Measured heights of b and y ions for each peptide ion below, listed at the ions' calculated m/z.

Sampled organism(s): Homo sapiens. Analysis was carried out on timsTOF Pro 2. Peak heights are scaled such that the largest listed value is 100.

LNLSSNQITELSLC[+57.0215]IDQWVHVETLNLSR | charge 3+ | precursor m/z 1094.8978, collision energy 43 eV
428.250; 63.7 = b4
602.362; 48.0 = y5
629.325; 56.9 = b6
757.384; 17.7 = b7
870.468; 100.0 = b8
931.521; 52.9 = y8
992.009; 85.3 = y16++
1035.526; 78.4 = y17++
1068.580; 59.8 = y9
1100.558; 51.0 = b10
1156.589; 84.3 = y19++
1207.113; 68.6 = y20++
1213.642; 68.6 = b11
1263.655; 31.4 = y21++

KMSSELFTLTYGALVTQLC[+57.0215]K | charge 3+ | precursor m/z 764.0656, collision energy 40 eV
307.143; 36.8 = y2
420.228; 57.9 = y3
548.286; 69.5 = y4
563.249; 18.9 = b5
569.794; 74.2 = b10++
649.334; 51.1 = y5
651.326; 100.0 = b11++
676.333; 29.0 = b6
748.402; 38.9 = y6
823.402; 36.3 = b7
861.486; 27.9 = y7
924.450; 11.6 = b8
932.523; 32.6 = y8
989.545; 50.0 = y9
992.527; 35.8 = b18++
1037.534; 29.0 = b9
1138.581; 25.3 = b10
1152.608; 38.4 = y10
1366.740; 12.6 = y12

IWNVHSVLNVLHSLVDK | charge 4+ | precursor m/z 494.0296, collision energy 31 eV
262.140; 44.2 = y2
300.171; 32.9 = b2
349.695; 48.8 = y6++
361.208; 29.8 = y3
406.237; 22.1 = y7++
414.214; 30.2 = b3
474.292; 31.0 = y4
561.324; 100.0 = y5
618.869; 51.6 = y11++
650.341; 43.0 = b5
662.385; 51.6 = y12++
698.383; 71.7 = y6
730.915; 74.8 = y13++
737.373; 16.3 = b6
780.449; 55.0 = y14++
811.467; 33.3 = y7
836.441; 38.0 = b7
837.470; 22.9 = y15++
910.536; 12.4 = y8
949.525; 13.2 = b8
1024.579; 29.1 = y9
1063.568; 26.7 = b9
1137.663; 23.6 = y10
1162.637; 13.2 = b10
1236.731; 14.7 = y11
1323.763; 13.6 = y12

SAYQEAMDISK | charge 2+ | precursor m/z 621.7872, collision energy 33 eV
322.140; 55.8 = b3
347.229; 75.7 = y3
462.256; 29.3 = y4
579.241; 35.9 = b5
593.296; 35.9 = y5
664.333; 54.2 = y6
781.319; 37.6 = b7
793.376; 100.0 = y7
921.435; 42.5 = y8
1084.498; 30.9 = y9

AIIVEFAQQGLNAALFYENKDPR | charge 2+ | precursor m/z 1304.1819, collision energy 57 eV
272.172; 32.7 = y2
526.324; 100.0 = b5
744.429; 58.2 = b7
872.488; 60.9 = b8
921.442; 84.5 = y7
1000.546; 32.7 = b9
1057.568; 39.1 = b10
1068.511; 55.5 = y8
1170.652; 91.8 = b11
1181.595; 70.9 = y9

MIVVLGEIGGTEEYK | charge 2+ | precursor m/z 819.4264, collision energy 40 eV
245.132; 37.7 = b2
344.200; 100.0 = b3
439.219; 27.5 = y3
443.269; 66.2 = b4
556.353; 33.8 = b5
568.261; 35.6 = y4
613.374; 35.6 = b6
669.309; 23.6 = y5
726.330; 36.6 = y6
742.417; 24.6 = b7
783.352; 38.4 = y7
855.501; 24.3 = b8
896.436; 9.5 = y8
1025.479; 10.2 = y9
1082.500; 96.8 = y10
1195.584; 33.8 = y11
1294.652; 13.4 = y12
1328.677; 25.7 = b13
1393.721; 15.5 = y13

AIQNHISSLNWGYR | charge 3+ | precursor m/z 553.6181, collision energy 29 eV
313.187; 77.1 = b3
382.706; 69.4 = b7++
395.204; 87.5 = y3
548.283; 75.7 = y9++
581.283; 66.0 = y4
673.834; 100.0 = y11++
677.373; 36.1 = b6
695.326; 41.0 = y5
737.863; 44.4 = y12++
764.405; 48.6 = b7
851.437; 44.4 = b8
982.474; 6.2 = y8
1078.564; 42.4 = b10
1095.558; 61.8 = y9
1232.617; 34.7 = y10

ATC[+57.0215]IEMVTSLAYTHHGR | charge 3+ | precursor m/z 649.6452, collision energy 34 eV
333.123; 71.0 = b3
369.199; 46.9 = y3
446.207; 30.3 = b4
506.258; 44.7 = y4
571.789; 56.2 = y10++
575.249; 47.8 = b5
607.306; 46.0 = y5
621.323; 40.2 = y11++
686.843; 38.4 = y12++
751.364; 47.8 = y13++
770.369; 31.7 = y6
807.906; 100.0 = y14++
841.406; 71.4 = y7
887.922; 35.7 = y15++
938.446; 42.0 = y16++
954.490; 8.0 = y8
1041.522; 27.7 = y9
1142.570; 22.3 = y10
1241.639; 15.6 = y11

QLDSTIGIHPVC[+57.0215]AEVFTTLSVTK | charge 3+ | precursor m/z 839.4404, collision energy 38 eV
347.229; 38.8 = y3
357.177; 33.2 = b3
434.261; 21.0 = y4
444.209; 29.4 = b4
448.758; 51.9 = y8++
483.256; 37.4 = b9++
498.292; 83.6 = y9++
545.257; 17.3 = b5
547.345; 45.3 = y5
581.317; 30.4 = b11++
598.332; 44.4 = y11++
648.393; 27.6 = y6
658.341; 36.5 = b6
661.332; 28.0 = b12++
749.440; 37.4 = y7
761.372; 51.4 = b14++
776.408; 32.3 = y14++
828.446; 29.4 = b8
844.937; 61.2 = y15++
884.440; 24.8 = b16++
896.509; 69.1 = y8
901.479; 48.1 = y16++
929.990; 60.3 = y17++
934.964; 36.9 = b17++
965.505; 22.4 = b9
985.488; 28.0 = b18++
986.532; 38.8 = y18++
995.577; 32.3 = y9
1037.056; 64.5 = y19++
1062.558; 33.6 = b10
1080.572; 45.3 = y20++
1138.086; 100.0 = y21++
1194.628; 39.7 = y22++
1195.657; 22.9 = y11
1355.688; 39.7 = y12
1551.809; 24.8 = y14

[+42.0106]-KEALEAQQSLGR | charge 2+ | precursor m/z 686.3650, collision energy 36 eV
432.257; 66.4 = y4
613.319; 100.0 = b5
688.374; 44.2 = y6
759.411; 46.1 = y7
888.453; 51.9 = y8